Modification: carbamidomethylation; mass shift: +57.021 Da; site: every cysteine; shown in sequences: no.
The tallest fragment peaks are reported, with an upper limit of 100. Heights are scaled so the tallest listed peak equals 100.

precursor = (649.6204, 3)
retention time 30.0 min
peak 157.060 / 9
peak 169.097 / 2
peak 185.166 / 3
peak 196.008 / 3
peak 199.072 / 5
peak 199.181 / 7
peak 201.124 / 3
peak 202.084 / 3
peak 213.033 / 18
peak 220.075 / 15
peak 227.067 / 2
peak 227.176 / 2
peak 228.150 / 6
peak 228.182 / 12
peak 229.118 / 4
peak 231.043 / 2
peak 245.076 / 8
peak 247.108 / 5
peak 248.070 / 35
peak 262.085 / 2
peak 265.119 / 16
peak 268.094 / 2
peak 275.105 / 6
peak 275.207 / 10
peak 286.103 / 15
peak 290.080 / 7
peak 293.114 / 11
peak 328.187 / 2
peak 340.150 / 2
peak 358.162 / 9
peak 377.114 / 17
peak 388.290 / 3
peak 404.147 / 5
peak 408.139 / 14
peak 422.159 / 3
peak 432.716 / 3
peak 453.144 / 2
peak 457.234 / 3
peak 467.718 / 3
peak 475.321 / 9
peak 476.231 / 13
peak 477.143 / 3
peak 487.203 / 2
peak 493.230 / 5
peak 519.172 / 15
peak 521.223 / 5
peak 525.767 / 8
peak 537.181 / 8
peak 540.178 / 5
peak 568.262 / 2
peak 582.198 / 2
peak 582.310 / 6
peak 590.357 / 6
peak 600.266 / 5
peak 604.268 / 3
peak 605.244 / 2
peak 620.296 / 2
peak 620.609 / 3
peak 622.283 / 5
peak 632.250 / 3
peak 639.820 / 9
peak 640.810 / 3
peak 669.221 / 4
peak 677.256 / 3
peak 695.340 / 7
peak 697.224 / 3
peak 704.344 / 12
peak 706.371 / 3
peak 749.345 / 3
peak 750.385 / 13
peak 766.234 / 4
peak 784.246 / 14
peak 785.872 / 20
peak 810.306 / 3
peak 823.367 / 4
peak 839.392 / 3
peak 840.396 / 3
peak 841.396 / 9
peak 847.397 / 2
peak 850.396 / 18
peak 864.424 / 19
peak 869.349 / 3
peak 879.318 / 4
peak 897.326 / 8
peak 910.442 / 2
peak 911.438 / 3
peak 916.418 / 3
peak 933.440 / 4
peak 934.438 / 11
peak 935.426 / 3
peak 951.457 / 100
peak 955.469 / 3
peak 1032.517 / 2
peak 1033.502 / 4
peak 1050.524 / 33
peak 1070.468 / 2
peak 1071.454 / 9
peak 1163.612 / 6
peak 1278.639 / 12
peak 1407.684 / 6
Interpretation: SCEYEDLVSNCDSLKK
Confidence: 0.99
PTMs: only the fixed ones | Formula: C79H127N21O32S2 | Error: -0.2 ppm | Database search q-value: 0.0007 | Protein's organism: Equus caballus | Specificity: one end was not made by the enzyme
Fragment ions: 275.207 (y2), 388.290 (y3), 475.321 (y4), 590.357 (y5), 750.385 (y6), 864.424 (y7), 432.716 (y7^2), 951.457 (y8), 476.231 (y8^2), 1050.524 (y9), 525.767 (y9^2), 1163.612 (y10), 582.310 (y10^2), 1278.639 (y11), 639.820 (y11^2), 1407.684 (y12), 704.344 (y12^2), 785.872 (y13^2), 850.396 (y14^2), 620.609 (y15^3), 248.070 (b2), 377.114 (b3), 540.178 (b4), 669.221 (b5), 784.246 (b6), 897.326 (b7), 847.397 (y7-NH3), 933.440 (y8-H2O), 934.438 (y8-NH3), 467.718 (y8-NH3^2), 1032.517 (y9-H2O), 1033.502 (y9-NH3), 695.340 (y12-H2O^2), 841.396 (y14-H2O^2), 766.234 (b6-H2O), 879.318 (b7-H2O), 220.075 (a2), 201.124 (int SL), 202.084 (int SN), 227.067 (int ED-H2O), 229.118 (int DL), 245.076 (int ED), 262.085 (int CE-CO), 265.119 (int EY-CO), 275.105 (int EY-H2O), 290.080 (int CE), 293.114 (int EY), 328.187 (int DLV), 340.150 (int EDL-H2O), 358.162 (int EDL), 404.147 (int EYE-H2O), 408.139 (int YED), 422.159 (int EYE), 453.144 (int CEY), 477.143 (int SNCD), 521.223 (int YEDL), 537.181 (int EYED)

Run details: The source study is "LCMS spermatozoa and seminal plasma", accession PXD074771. Source organism: Equus caballus. Conditions of this sample: material: spermatozoa (semen pellet). Protease for the digest: trypsin. Instrument: Q Exactive HF, HCD.